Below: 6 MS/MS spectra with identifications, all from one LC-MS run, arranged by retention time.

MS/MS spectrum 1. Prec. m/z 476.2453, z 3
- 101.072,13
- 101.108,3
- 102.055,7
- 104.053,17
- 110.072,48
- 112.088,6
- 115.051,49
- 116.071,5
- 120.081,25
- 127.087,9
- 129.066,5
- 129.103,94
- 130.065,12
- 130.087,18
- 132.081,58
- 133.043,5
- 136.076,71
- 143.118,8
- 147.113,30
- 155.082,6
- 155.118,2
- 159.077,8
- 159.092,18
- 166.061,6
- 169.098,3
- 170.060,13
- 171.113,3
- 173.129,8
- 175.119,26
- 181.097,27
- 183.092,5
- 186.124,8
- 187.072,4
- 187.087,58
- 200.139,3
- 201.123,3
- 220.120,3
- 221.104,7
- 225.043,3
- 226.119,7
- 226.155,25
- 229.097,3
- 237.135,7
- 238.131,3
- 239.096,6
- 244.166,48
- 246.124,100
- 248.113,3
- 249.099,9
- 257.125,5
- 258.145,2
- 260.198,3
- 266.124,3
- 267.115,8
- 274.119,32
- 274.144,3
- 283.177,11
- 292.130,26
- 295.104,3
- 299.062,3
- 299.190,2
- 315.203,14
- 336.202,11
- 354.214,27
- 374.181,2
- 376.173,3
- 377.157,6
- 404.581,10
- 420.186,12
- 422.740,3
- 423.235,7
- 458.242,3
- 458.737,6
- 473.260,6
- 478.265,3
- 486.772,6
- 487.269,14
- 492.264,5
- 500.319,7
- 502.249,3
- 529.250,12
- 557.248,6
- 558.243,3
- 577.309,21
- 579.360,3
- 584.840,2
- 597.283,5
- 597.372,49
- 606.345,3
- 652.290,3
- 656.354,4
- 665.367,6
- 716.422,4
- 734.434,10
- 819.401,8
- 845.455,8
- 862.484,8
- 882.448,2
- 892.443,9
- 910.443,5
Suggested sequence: SWYQQHPGKAPK
Estimated confidence: 99%
Precursor mass error: -0.9 ppm
Matched intensity: 53%
Bonds covered: 8 of 11
Order taken from the database: S1-W2, Y3-Q4, G8-K9
Peak annotations: 246.124 (a2) | 129.103 (y1-H2O) | 136.076 (imm Y) | 597.372 (y6) | 244.166 (y2) | 110.072 (imm H) | 274.119 (b2) | 147.113 (y1) | 354.214 (PGKA internal) | 226.155 (y2-H2O) | 577.309 (y10++) | 159.092 (imm W) | 130.087 (y1-NH3) | 487.269 (y9-NH3++) | 315.203 (y3) | 101.072 (imm Q) | 420.186 (YQQ internal) | 283.177 (PGK internal) | 734.434 (y7) | 845.455 (y8-NH3) | 862.484 (y8) | 423.235 (y8-NH3++) | 500.319 (y5) | 557.248 (YQQH internal) | 101.108 (imm K) | 299.190 (y6++)

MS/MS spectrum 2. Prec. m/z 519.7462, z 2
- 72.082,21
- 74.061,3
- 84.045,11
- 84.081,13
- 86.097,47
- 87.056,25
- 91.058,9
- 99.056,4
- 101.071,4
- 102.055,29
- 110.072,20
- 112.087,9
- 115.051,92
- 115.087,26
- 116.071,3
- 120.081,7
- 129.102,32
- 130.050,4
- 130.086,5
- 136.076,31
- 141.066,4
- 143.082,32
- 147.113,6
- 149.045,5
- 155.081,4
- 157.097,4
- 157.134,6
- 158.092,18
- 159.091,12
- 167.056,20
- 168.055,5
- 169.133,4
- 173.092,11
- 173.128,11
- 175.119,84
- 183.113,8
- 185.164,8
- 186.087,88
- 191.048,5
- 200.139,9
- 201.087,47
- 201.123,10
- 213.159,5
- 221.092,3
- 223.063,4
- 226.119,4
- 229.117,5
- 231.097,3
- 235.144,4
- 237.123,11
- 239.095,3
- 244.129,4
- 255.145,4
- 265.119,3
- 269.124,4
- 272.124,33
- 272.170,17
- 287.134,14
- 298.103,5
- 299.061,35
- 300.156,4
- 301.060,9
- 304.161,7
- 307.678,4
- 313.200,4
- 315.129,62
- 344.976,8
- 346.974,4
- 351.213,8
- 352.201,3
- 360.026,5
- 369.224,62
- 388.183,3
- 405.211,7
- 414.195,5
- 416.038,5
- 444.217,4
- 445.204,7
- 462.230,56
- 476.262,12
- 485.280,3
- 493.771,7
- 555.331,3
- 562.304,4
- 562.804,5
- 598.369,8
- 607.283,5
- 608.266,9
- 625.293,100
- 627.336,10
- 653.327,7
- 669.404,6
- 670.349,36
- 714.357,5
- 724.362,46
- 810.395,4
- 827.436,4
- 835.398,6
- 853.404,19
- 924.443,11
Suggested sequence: (carb)-AAEVYGTER
Estimated confidence: 99%
Precursor mass error: +0.1 ppm
Matched intensity: 56%
Bonds covered: 8 of 8
Taxon: Homo sapiens
Order taken from the database: none
Peak annotations: 625.293 (y5) | 115.051 (b1) | 186.087 (b2) | 175.119 (y1) | 315.129 (b3) | 462.230 (y4) | 201.087 (AE internal) | 724.362 (y6) | 136.076 (imm Y) | 102.055 (imm E) | 87.056 (a1) | 72.082 (imm V) | 853.404 (y7) | 158.092 (a2) | 287.134 (a3) | 84.045 (imm E-H2O) | 924.443 (y8) | 173.092 (AE-CO internal) | 201.123 (EV-CO internal) | 608.266 (y5-NH3) | 112.087 (imm R-NH3) | 304.161 (y2) | 405.211 (y3) | 445.204 (y4-NH3) | 835.398 (y7-H2O) | 607.283 (y5-H2O) | 414.195 (b4) | 229.117 (EV internal) | 300.156 (AEV internal) | 444.217 (y4-H2O) | 221.092 (YG internal) | 74.061 (imm T) | 388.183 (y3-NH3) | 231.097 (TE internal)

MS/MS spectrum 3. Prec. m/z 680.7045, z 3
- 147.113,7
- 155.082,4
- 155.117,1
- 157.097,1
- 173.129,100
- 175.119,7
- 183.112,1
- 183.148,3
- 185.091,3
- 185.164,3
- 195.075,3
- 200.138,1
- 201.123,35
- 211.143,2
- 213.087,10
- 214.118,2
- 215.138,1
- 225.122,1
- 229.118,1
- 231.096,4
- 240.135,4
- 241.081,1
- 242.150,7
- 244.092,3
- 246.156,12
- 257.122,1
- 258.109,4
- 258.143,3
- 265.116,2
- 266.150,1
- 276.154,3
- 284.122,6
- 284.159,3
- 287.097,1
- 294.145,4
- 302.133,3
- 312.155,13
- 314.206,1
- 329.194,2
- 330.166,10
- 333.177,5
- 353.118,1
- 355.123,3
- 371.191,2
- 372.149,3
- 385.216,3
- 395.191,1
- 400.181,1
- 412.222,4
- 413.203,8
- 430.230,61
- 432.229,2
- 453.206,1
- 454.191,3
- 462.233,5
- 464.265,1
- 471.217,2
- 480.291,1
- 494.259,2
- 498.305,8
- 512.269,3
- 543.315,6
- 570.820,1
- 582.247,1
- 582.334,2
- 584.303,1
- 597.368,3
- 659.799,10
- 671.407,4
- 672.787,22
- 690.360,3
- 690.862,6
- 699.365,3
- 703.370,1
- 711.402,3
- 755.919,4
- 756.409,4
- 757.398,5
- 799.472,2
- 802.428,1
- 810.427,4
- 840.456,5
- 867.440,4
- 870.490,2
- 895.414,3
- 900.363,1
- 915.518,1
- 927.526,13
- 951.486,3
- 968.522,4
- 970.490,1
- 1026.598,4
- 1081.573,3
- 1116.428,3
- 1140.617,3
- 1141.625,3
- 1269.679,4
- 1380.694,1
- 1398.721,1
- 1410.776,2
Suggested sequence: TVETVIQENVGAQKIPGEK
Estimated confidence: 99%
Precursor mass error: +0.9 ppm
Matched intensity: 68%
Bonds covered: 16 of 18
Taxon: Homo sapiens
Order taken from the database: T1-V2, T4-V5
Peak annotations: 173.129 (a2) | 430.230 (y4) | 201.123 (b2) | 927.526 (y9) | 312.155 (b3-H2O) | 330.166 (b3) | 213.087 (ET-H2O internal) | 413.203 (b4-H2O) | 242.150 (IQ internal) | 147.113 (y1) | 690.862 (y13-NH3++) | 543.315 (y5) | 284.122 (PGE internal) | 333.177 (y3) | 1269.679 (y12) | 671.407 (y6) | 755.919 (y14++) | 1026.598 (y10) | 258.109 (QE internal) | 412.222 (y4-H2O) | 155.082 (PG internal) | 231.096 (ET internal) | 372.149 (QEN internal) | 699.365 (y13++) | 276.154 (y2) | 1141.625 (y11 isotope) | 512.269 (b5-H2O) | 690.360 (y13-H2O++) | 258.143 (y2-H2O) | 1140.617 (y11) | 183.148 (IP-CO internal) | 244.092 (EN internal) | 471.217 (QENV internal) | 371.191 (IQE internal) | 211.143 (IP internal) | 870.490 (y8) | 214.118 (NV internal) | 799.472 (y7) | 464.265 (y9++) | 229.118 (VE internal) | 1380.694 (y13-NH3) | 183.112 (b2-H2O) | 157.097 (VG internal) | 570.820 (y11++) | 314.206 (TVI internal) | 400.181 (ENVG internal)

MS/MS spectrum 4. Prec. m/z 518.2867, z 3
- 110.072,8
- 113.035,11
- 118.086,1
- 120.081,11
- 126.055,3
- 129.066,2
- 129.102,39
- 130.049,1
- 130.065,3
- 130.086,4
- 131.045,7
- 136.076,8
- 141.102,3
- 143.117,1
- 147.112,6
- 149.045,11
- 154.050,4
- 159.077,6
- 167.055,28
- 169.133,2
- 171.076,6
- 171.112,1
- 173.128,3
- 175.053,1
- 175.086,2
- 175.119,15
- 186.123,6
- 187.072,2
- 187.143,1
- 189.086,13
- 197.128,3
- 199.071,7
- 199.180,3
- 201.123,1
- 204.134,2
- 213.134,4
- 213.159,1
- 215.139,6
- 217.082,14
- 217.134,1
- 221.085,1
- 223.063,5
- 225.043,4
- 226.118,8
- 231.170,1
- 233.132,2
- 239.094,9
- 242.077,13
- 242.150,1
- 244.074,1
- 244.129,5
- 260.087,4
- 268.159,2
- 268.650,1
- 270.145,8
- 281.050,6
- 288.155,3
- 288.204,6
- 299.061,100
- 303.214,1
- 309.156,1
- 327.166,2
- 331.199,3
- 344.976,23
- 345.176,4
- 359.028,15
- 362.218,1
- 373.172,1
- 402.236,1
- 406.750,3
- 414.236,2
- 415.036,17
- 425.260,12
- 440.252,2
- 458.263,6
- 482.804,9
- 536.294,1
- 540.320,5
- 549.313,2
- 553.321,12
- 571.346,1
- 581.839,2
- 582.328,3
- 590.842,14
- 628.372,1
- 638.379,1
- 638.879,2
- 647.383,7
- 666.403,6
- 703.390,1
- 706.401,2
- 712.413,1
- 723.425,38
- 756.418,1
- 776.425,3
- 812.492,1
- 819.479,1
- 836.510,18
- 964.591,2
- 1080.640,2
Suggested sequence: (carb)-SELTDKLGLQHLR
Estimated confidence: 99%
Precursor mass error: +0.9 ppm
Matched intensity: 31%
Bonds covered: 12 of 12
Taxon: Homo sapiens
Order taken from the database: none
Peak annotations: 723.425 (y6) | 836.510 (y7) | 175.119 (y1) | 590.842 (y10++) | 242.077 (b2-H2O) | 553.321 (y4) | 425.260 (y3) | 482.804 (y8++) | 110.072 (imm H) | 131.045 (b1) | 647.383 (y11++) | 458.263 (LTDK internal) | 288.204 (y2) | 666.403 (y5) | 540.320 (y9++) | 345.176 (a3) | 260.087 (b2) | 213.134 (y3++) | 582.328 (y10-NH3++) | 964.591 (y8) | 414.236 (DKLG internal) | 706.401 (y6-NH3) | 638.879 (y11-NH3++) | 581.839 (y10-H2O++) | 373.172 (b3) | 536.294 (y4-NH3) | 362.218 (y6++) | 819.479 (y7-NH3) | 638.379 (y11-H2O++) | 268.650 (y4-NH3++) | 703.390 (y12-NH3++)

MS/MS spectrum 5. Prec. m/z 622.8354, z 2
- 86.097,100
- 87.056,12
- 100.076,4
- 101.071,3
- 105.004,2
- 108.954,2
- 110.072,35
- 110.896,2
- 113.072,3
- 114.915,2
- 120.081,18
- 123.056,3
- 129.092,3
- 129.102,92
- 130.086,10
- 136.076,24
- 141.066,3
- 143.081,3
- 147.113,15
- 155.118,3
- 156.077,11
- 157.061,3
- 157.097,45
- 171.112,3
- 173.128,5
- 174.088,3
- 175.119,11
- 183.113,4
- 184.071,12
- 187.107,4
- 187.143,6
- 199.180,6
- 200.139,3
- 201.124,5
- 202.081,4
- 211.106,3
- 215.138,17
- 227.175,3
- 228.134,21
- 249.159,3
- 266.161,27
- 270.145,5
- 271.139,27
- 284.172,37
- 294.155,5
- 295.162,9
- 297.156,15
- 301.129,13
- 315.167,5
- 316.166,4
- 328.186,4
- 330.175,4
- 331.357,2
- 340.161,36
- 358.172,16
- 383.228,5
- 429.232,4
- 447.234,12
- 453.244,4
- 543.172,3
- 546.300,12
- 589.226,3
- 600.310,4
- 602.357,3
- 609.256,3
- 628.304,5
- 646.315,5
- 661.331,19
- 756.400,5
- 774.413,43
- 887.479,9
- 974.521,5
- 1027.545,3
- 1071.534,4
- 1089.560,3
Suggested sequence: (carb)-LNSIIDVYHK
Estimated confidence: 99%
Precursor mass error: +0.1 ppm
Matched intensity: 76%
Bonds covered: 9 of 9
Taxon: Homo sapiens
Order taken from the database: none
Peak annotations: 86.097 (imm L/I) | 129.102 (a1) | 157.097 (b1) | 774.413 (y6) | 284.172 (y2) | 340.161 (b3-H2O) | 110.072 (imm H) | 266.161 (y2-H2O) | 271.139 (b2) | 136.076 (imm Y) | 661.331 (y5) | 358.172 (b3) | 297.156 (NSI-H2O internal) | 147.113 (y1) | 301.129 (YH internal) | 447.234 (y3) | 87.056 (imm N) | 184.071 (NS-H2O internal) | 546.300 (y4) | 130.086 (y1-NH3) | 199.180 (II-CO internal) | 173.128 (SI-CO internal) | 974.521 (y8) | 756.400 (y6-H2O) | 315.167 (NSI internal) | 201.124 (SI internal) | 202.081 (NS internal) | 183.113 (SI-H2O internal) | 330.175 (a3) | 429.232 (SIID internal) | 453.244 (b4-H2O) | 328.186 (IDV internal) | 174.088 (NS-CO internal) | 227.175 (II internal)

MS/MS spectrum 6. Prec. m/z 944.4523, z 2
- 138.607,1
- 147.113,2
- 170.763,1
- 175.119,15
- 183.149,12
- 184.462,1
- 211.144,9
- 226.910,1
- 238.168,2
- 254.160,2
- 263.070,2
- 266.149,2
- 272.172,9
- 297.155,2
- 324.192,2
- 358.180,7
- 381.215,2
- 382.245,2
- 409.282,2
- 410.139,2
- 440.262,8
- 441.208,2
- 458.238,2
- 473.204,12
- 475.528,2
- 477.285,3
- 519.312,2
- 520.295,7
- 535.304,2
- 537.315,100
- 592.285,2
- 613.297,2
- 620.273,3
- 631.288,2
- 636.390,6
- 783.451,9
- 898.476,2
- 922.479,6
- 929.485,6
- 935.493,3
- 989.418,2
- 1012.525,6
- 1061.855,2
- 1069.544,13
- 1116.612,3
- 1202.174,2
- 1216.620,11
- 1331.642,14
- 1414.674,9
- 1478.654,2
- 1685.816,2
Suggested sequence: AGAPLM(ox)DFGNDFVPPAPR
Estimated confidence: 99%
Precursor mass error: -4.5 ppm
Matched intensity: 80%
Bonds covered: 12 of 17
Taxon: Homo sapiens
Order taken from the database: A1-P4, L5-M6, P15-A16
Peak annotations: 537.315 (y5) | 175.119 (y1) | 1331.642 (y12) | 1069.544 (y10) | 473.204 (PLM(ox)D internal) | 183.149 (PL-CO internal) | 1216.620 (y11) | 272.172 (y2) | 1414.674 (y13-CH4SO) | 211.144 (PL internal) | 783.451 (y7) | 440.262 (y4) | 520.295 (y5-NH3) | 358.180 (PLM(ox) internal) | 1012.525 (y9) | 636.390 (y6) | 620.273 (PLM(ox)DF internal) | 898.476 (y8) | 410.139 (M(ox)DF internal) | 266.149 (PPA internal) | 297.155 (b4) | 254.160 (y2-H2O) | 263.070 (M(ox)D internal)

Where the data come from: The sample comes from Homo sapiens. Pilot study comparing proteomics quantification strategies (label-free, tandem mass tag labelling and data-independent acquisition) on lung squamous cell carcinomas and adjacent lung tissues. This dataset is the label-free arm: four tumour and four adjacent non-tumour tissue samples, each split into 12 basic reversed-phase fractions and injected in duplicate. The sample: material: lung tissue; clinical group: lung squamous cell carcinoma tumor; method: label-free LC-MS/MS, Q Exactive, basic reversed-phase fractionation; fraction: bRPLC fraction 02. The fragments were produced by HCD.